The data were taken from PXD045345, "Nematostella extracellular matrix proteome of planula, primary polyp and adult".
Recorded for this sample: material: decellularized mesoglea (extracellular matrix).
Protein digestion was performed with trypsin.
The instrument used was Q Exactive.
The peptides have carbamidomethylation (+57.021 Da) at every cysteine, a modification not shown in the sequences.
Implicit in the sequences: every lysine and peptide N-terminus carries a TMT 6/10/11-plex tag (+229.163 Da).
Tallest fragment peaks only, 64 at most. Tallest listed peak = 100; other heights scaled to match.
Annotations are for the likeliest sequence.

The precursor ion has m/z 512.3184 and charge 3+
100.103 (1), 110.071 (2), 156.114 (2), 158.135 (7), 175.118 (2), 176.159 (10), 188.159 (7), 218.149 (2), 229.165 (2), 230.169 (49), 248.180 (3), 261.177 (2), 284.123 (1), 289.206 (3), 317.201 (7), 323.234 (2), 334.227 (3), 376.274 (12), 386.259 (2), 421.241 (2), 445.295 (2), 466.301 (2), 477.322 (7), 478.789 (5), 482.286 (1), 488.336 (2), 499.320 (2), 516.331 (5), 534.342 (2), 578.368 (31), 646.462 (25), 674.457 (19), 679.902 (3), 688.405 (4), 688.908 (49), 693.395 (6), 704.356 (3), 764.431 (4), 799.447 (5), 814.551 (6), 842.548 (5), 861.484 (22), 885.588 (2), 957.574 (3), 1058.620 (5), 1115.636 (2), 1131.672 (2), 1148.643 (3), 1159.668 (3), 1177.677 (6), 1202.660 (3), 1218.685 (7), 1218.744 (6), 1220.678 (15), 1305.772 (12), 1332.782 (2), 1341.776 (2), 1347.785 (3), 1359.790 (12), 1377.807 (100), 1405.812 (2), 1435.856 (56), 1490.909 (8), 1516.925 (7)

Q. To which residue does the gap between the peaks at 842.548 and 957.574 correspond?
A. Gap 115.026: aspartate (D), residue mass 115.027.

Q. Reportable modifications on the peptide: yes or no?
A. Negative.

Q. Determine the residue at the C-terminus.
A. Lysine, K.

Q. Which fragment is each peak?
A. 376.27 y1 +K; 477.32 y2 +T; 578.37 y3 +T; 693.40 y4 +D; 764.43 y5 +A; 861.48 y6 +P; 1218.74 y7 +K; 317.20 b1 +S; 674.46 b2 +K; 386.26 b3++ +P; 842.55 b4 +A; 957.57 b5 +D; 1058.62 b6 +T; 1159.67 b7 +T; 289.21 a1; 646.46 a2; 814.55 a4; 1131.67 a7; 284.12 int(PAD); 230.17 tag ion

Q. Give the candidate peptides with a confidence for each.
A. SKPADTTK, probability 0.99